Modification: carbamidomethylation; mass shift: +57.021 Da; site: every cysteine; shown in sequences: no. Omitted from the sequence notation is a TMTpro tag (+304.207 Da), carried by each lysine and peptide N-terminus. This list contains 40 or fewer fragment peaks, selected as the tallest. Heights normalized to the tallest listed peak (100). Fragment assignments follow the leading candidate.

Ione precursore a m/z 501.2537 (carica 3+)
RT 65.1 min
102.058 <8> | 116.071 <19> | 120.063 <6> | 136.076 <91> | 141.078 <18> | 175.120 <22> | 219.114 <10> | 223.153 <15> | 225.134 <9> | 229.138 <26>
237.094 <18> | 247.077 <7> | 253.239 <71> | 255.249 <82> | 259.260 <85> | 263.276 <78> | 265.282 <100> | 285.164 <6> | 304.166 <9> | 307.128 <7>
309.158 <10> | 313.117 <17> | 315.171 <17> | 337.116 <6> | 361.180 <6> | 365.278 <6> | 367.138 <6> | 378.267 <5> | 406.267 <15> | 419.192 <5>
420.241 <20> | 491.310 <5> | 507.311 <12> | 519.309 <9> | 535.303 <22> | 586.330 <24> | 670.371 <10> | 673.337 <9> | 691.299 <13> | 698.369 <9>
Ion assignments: {"175.120": "y1 +R", "304.166": "y2 +E", "419.192": "y3 +D", "691.299": "y6 +SNA", "406.267": "b1 +T", "535.303": "b2 +E", "698.369": "b3 +Y", "378.267": "a1", "507.311": "a2", "670.371": "a3", "315.171": "int LSN", "136.076": "imm. Y"}
Assignment: TEYLSNADER
Posterior probability: 99%
Elemental formula: C57[13C]7H101N15[15N]2O24; Calculated monoisotopic mass: 1500.7381 Da; Precursor error: +0.8 ppm; Explained intensity: 25%; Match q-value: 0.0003; Order not shown by the fragments: S5-A7

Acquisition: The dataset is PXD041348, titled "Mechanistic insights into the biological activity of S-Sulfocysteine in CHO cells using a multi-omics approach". The sample material stems from Cricetulus griseus. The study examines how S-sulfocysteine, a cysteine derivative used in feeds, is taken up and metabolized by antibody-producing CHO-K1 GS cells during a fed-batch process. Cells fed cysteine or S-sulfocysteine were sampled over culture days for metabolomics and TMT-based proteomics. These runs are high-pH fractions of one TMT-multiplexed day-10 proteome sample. Experimental condition: run type: fraction series; strain: CHO-K1 GS; material: cells; extract: tryptic peptides, high pH reversed-phase fraction; fraction: fraction 1. The protease here was trypsin. The instrument used was timsTOF Pro.